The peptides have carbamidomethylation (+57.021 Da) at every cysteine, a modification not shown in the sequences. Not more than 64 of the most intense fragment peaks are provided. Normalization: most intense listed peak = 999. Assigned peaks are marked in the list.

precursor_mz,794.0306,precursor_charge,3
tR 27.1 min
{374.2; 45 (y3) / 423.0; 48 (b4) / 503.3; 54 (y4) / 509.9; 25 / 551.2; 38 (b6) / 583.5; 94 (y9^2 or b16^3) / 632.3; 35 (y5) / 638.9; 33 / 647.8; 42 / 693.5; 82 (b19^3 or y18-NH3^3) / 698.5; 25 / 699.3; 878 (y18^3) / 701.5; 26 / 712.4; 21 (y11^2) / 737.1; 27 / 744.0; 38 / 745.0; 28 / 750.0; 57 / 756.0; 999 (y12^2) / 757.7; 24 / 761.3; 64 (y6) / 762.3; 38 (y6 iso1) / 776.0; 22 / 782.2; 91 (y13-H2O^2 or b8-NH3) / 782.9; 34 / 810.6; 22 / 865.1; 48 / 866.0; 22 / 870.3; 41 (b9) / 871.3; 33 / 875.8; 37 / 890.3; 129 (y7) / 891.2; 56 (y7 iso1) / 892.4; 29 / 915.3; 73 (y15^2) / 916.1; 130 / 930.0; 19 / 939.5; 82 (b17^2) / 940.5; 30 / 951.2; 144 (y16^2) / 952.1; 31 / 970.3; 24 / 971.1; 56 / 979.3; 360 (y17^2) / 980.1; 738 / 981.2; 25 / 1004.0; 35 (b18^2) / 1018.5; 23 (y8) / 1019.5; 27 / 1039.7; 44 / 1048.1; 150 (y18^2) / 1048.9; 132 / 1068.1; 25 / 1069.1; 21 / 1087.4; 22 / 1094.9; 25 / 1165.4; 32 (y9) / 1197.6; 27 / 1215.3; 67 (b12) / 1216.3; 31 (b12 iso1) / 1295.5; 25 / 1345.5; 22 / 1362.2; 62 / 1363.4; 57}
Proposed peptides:
- DGIHGATFASEEFKEEEEAQR: 0.99
Mods: none; Precursor error: +3.6 ppm; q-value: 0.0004; From protein: Phosphoribosylformylglycinamidine synthase subunit PurL (purL, A0A2T5IIH5); Order not shown by the fragments: D1-I3, T7-A9, A19-R21

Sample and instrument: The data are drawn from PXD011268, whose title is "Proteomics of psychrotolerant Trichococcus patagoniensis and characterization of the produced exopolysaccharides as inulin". Sample source (organism): Trichococcus patagoniensis. Recorded for this sample: strain: DSM 18806T; material: cells; treatment: growth at 30 °C; extract: French press lysate, in-gel tryptic digest; fraction: gel slice a. The sample was digested using trypsin. Measured on LTQ Orbitrap (CID). MS2 resolution: low (0.5 m/z tolerance).